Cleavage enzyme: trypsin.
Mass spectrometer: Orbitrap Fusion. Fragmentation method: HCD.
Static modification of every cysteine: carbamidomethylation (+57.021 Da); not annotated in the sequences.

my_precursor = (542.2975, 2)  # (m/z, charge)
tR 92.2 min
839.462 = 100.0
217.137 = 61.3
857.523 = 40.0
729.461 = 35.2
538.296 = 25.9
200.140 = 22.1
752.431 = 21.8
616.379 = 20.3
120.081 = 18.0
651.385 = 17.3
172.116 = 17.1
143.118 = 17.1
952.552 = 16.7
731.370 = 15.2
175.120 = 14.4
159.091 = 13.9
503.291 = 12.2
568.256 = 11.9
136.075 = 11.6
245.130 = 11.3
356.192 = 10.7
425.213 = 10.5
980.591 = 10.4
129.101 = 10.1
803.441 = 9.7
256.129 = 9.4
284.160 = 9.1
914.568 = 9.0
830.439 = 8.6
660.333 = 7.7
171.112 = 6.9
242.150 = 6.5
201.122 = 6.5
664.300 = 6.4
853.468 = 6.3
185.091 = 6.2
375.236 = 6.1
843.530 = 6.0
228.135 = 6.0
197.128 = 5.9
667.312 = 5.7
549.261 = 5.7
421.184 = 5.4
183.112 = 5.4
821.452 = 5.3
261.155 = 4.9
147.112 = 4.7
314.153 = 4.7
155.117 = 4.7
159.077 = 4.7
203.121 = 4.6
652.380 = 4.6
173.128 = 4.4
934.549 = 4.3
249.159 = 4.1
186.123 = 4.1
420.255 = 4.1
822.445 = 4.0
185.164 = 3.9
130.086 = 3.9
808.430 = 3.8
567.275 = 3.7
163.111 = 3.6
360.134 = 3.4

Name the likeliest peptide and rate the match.
#1 MLSTILYSR: secure, 99%

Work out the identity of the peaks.
mz,ion
839.462,y7
217.137,a2
538.296,y4
752.431,y6
651.385,y5
952.552,y8
175.120,y1
136.075,Y immonium
245.130,b2
425.213,y3
201.122,LS internal
183.112,LS-H2O internal
821.452,y7-H2O
314.153,b3-H2O
173.128,LS-CO internal
934.549,y8-H2O
822.445,b7

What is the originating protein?
Proteasome subunit beta type-1 (PSMB1, P20618), residues 119 to 127.

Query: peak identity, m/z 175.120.
That's y1 at m/z 175.120, in other words the last residue (R), charge 1+.